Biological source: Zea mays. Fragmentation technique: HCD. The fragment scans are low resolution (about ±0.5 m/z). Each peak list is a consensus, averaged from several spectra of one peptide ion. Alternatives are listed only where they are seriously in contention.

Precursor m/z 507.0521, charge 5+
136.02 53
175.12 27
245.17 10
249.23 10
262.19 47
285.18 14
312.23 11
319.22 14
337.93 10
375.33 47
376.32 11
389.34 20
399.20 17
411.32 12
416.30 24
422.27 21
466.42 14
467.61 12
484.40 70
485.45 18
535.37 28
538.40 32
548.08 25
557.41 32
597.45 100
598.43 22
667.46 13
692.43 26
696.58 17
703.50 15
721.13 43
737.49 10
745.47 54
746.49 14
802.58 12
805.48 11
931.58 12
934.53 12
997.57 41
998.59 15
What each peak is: 175.12: y1 +R, 262.19: y2 +S, 375.33: y3 +I, 538.40: y4 +Y, 667.46: y5 +E, 285.18: b2 +FH, 422.27: b3 +H, 535.37: b4 +L, 703.50: b6 +PA, 802.58: b7 +V, 931.58: b8 +E, 466.42: b8++, 997.57: b18++, 245.17: y2-NH3, 136.02: imm. Y, 376.32: y3 13C
Top hit: FHHLPAVEPPTDHSGIEEYISR
Est. probability: 99%
PTMs: none
Elemental formula: C114H167N31O35
Calculated mass: 2530.2241 Da
Order taken from the database: F1-H2, P5-A6, P9-E17